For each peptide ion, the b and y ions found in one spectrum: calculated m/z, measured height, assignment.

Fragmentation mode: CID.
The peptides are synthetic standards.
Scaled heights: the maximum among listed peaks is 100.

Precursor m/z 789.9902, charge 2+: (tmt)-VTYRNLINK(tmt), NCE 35
<pre>
329.239 (40) = b1
375.229 (5) = b4++
376.276 (76) = y1
430.286 (21) = b2
432.250 (5) = b5++
488.793 (13) = b6++
490.319 (100) = y2
493.819 (6) = y6++
545.335 (13) = b7++
575.351 (25) = y7++
593.350 (21) = b3
602.356 (62) = b8++
603.403 (60) = y3
625.875 (13) = y8++
716.487 (52) = y4
749.451 (51) = b4
830.530 (86) = y5
863.494 (21) = b5
976.578 (30) = b6
986.631 (17) = y6
1089.662 (76) = b7
1149.694 (19) = y7
1203.705 (76) = b8
1250.742 (73) = y8
</pre>

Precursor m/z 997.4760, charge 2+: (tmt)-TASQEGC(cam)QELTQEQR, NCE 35
<pre>
303.178 (21) = y2
331.218 (15) = b1
402.255 (22) = b2
432.220 (8) = y3
489.287 (20) = b3
560.279 (14) = y4
617.346 (34) = b4
661.326 (33) = y5
746.388 (83) = b5
774.410 (56) = y6
803.410 (15) = b6
903.453 (19) = y7
963.440 (21) = b7
1031.512 (15) = y8
1091.499 (22) = b8
1191.542 (13) = y9
1220.542 (60) = b9
1248.564 (100) = y10
1333.625 (46) = b10
1377.606 (33) = y11
1434.673 (23) = b11
1505.665 (15) = y12
1562.732 (14) = b12
1592.697 (34) = y13
1663.734 (32) = y14
1691.774 (38) = b13
1819.833 (20) = b14
</pre>

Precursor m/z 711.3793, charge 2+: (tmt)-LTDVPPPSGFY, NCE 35
<pre>
329.150 (2) = y2
386.171 (1) = y3
559.329 (2) = b3
570.256 (2) = y5
658.397 (100) = b4
667.309 (5) = y6
755.450 (6) = b5
764.361 (88) = y7
852.503 (1) = b6
1036.588 (3) = b8
1093.609 (8) = b9
</pre>

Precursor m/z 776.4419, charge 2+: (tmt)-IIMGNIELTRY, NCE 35
<pre>
338.182 (3) = y2
343.254 (58) = b1
439.230 (6) = y3
456.338 (48) = b2
548.776 (2) = y9++
552.314 (49) = y4
587.379 (30) = b3
644.400 (10) = b4
681.357 (10) = y5
685.905 (94) = b10++
758.443 (36) = b5
794.441 (6) = y6
871.527 (24) = b6
908.484 (9) = y7
965.505 (47) = y8
1000.570 (75) = b7
1096.546 (63) = y9
1113.654 (22) = b8
1209.630 (100) = y10
1214.702 (9) = b9
</pre>

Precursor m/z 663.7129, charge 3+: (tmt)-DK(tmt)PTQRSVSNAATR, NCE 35
<pre>
345.197 (23) = b1
514.811 (3) = b5++
592.861 (10) = b6++
619.316 (6) = y6
636.377 (6) = b7++
644.342 (55) = y12++
702.455 (6) = b2
718.384 (3) = y7
786.449 (10) = b10++
805.416 (16) = y8
821.967 (13) = b11++
822.971 (100) = y13++
857.486 (19) = b12++
908.010 (23) = b13++
</pre>

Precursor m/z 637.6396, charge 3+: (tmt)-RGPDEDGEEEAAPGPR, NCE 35
<pre>
213.627 (1) = y4++
270.676 (2) = b3++
328.190 (60) = b4++
329.193 (2) = y3
386.271 (1) = b1
392.711 (11) = b5++
426.246 (24) = y4
450.225 (100) = b6++
478.735 (5) = b7++
497.283 (9) = y5
540.346 (1) = b3
543.257 (17) = b8++
568.320 (17) = y6
607.778 (14) = b9++
655.372 (2) = b4
672.299 (27) = b10++
697.363 (13) = y7
707.818 (24) = b11++
734.813 (2) = y14++
743.336 (31) = b12++
820.373 (4) = b14++
826.405 (11) = y8
868.900 (2) = b15++
899.442 (2) = b6
955.448 (1) = y9
956.464 (1) = b7
1012.469 (32) = y10
1085.506 (1) = b8
1127.496 (3) = y11
1256.539 (13) = y12
</pre>

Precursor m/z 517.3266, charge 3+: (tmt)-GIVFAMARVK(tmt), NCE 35
<pre>
188.642 (3) = y1++
287.192 (11) = b1
316.226 (4) = y3++
351.745 (5) = y4++
376.276 (100) = y1
400.276 (19) = b2
417.265 (7) = y5++
452.784 (8) = y6++
475.344 (82) = y2
499.344 (42) = b3
526.318 (13) = y7++
538.318 (86) = b8++
575.852 (39) = y8++
587.852 (25) = b9++
631.445 (3) = y3
632.394 (23) = y9++
646.413 (43) = b4
702.482 (6) = y4
717.450 (92) = b5
833.523 (5) = y5
848.490 (23) = b6
904.560 (4) = y6
919.527 (9) = b7
1051.628 (6) = y7
1150.697 (1) = y8
</pre>

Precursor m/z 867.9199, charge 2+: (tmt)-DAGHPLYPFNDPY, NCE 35
<pre>
279.134 (5) = y2
345.197 (3) = b1
394.161 (1) = y3
410.729 (2) = b6++
416.234 (1) = b2
473.256 (4) = b3
492.261 (6) = b7++
610.315 (31) = b4
614.322 (1) = b9++
671.343 (7) = b10++
707.367 (2) = b5
728.857 (100) = b11++
752.325 (57) = y6
777.383 (4) = b12++
820.451 (24) = b6
915.388 (16) = y7
983.515 (93) = b7
1080.568 (1) = b8
1125.525 (19) = y9
1227.636 (3) = b9
1341.679 (3) = b10
1390.643 (3) = y12
1456.706 (10) = b11
</pre>

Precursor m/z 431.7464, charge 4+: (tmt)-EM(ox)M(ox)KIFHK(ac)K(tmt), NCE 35
<pre>
273.694 (5) = y2++
359.213 (2) = b1
376.276 (5) = y1
393.535 (2) = b7+++
415.758 (100) = y4++
450.237 (2) = b8+++
455.924 (4) = y8+++
472.300 (3) = y5++
546.381 (2) = y2
589.799 (3) = b7++
</pre>